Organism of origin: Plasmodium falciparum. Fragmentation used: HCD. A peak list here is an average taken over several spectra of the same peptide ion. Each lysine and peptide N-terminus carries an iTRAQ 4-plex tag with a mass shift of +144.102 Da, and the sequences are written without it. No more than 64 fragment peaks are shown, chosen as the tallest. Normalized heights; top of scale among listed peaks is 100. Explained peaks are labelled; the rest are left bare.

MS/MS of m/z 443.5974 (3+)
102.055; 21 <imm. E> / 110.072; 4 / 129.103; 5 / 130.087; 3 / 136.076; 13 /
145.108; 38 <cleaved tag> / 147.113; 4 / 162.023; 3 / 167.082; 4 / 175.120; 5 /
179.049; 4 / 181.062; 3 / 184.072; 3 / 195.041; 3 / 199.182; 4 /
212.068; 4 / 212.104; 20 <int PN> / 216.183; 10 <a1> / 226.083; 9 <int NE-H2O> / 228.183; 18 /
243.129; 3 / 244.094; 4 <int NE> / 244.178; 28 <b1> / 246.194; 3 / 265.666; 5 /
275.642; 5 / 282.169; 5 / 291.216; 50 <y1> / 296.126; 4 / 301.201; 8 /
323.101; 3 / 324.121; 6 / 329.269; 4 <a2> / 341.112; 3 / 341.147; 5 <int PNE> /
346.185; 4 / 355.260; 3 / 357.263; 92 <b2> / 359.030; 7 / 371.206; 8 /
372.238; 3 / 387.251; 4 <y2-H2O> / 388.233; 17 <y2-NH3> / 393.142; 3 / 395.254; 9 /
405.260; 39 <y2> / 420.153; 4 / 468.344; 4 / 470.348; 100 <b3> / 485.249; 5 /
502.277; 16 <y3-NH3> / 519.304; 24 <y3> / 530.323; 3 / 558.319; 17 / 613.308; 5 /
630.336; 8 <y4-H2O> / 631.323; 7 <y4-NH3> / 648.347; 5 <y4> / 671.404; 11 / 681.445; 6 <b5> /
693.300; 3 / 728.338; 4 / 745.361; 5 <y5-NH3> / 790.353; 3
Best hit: VLLPNENNK - 0.99
Elemental formula: C53[13C]6H101N15[15N]2O17
Calculated mass: 1327.7703 Da
Residues the ladder does not order: P4-N5